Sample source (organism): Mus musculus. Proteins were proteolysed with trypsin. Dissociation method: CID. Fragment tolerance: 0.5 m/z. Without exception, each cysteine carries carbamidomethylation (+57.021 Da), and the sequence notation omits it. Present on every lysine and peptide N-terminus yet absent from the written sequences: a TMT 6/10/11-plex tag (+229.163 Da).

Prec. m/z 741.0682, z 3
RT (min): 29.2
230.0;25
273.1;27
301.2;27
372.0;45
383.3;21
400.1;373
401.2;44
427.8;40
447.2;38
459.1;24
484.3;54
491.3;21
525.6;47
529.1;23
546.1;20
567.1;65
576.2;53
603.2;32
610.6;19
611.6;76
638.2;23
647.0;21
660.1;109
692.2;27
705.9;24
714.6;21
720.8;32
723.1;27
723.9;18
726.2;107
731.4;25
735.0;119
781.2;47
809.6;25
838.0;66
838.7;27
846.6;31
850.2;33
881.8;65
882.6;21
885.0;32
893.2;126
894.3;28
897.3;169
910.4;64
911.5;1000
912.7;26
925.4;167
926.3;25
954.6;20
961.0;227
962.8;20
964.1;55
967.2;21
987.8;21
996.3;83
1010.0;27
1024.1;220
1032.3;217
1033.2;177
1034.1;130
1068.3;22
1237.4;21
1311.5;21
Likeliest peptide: AASSGGPPLTTAAPQREPGAR [0.99]
PTMs: only the fixed ones; Calculated mass: 2220.1814 Da; Error: +0.6 ppm; Matched intensity: 57%; Bond coverage: 11 of 20; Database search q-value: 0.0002; Source protein: Potassium/sodium hyperpolarization-activated cyclic nucleotide-gated channel 4 (Hcn4, O70507); Measured neutral mass: 2220.183 Da; Stretches of unproven order: P7-A12, P14-R16, P18-A20
Assignments:
  273.1 a1
  301.2 b1
  372.0 b2
  400.1 y4
  401.2 y4 13C
  459.1 b3
  491.3 y9++
  529.1 y5
  546.1 b4
  603.2 b5
  660.1 b6
  735.0 parent-H2O+++
  881.8 y18++
  893.2 y8-NH3
  894.3 y8-NH3 13C
  910.4 y8
  911.5 b17++
  925.4 y19++
  961.0 y20++
  1024.1 b20++
  1311.5 b13